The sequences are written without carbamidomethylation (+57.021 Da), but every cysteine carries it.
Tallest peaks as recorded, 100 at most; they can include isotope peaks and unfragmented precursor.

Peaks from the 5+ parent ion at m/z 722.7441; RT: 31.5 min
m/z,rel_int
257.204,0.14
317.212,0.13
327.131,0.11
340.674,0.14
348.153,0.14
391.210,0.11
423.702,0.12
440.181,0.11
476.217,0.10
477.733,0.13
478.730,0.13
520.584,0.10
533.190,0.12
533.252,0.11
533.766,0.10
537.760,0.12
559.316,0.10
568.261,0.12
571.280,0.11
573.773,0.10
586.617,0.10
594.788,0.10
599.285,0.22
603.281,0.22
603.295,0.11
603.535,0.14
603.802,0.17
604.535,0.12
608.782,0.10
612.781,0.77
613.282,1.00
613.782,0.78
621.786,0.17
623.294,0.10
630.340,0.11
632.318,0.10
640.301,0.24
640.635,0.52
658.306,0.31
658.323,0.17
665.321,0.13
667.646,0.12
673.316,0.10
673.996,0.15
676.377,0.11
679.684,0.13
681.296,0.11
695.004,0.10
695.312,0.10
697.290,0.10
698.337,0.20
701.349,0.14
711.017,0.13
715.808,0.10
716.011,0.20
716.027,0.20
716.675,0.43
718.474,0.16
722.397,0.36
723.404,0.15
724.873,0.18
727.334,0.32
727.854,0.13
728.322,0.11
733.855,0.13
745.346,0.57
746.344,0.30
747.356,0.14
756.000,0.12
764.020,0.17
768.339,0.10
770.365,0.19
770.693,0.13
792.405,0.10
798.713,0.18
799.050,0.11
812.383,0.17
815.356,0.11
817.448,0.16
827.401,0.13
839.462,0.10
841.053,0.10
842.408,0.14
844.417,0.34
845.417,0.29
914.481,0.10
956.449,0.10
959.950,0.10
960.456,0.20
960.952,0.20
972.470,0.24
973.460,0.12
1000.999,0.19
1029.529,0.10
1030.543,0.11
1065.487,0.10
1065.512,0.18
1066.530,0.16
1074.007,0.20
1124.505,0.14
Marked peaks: {"477.733": "y9-H2O 2+", "568.261": "b10 2+", "571.280": "y5", "632.318": "b11 2+", "640.301": "b17 3+", "640.635": "b17 3+ 13C", "658.323": "y6", "673.316": "b18 3+", "716.011": "b19 3+", "727.334": "y7-H2O", "728.322": "y7-NH3", "745.346": "y7", "746.344": "y7 13C", "770.365": "b20 3+", "770.693": "b20 3+ 13C", "792.405": "b7", "827.401": "y8-NH3", "844.417": "y8", "845.417": "y8 13C", "959.950": "b17 2+", "960.456": "b17 2+ 13C", "960.952": "b17 2+ 13C2", "972.470": "y9"}
Likeliest peptide: NHAMKPINDNKEPLNSDVQYTEVQVSSAESHK (prob. 90%)
Modifications: none
Chemical formula: C152H241N45O55S
Calculated monoisotopic mass: 3608.7165 Da
Error: -9.0 ppm
Bonds covered: 12 of 31
Source protein: Platelet endothelial cell adhesion molecule (PECAM1, P16284)
Protein positions: 671-702
Species: Homo sapiens
Measured neutral mass: 3608.684 Da
Order not fixed by the main ion series: N1-I7, N8-N10, E12-D17, T21-V23, A28-K32

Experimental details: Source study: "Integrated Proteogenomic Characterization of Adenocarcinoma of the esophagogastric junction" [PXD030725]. Organism(s): Homo sapiens. The sample: material: esophagogastric junction tissue. Protein cleavage by trypsin. Instrument: autoflex.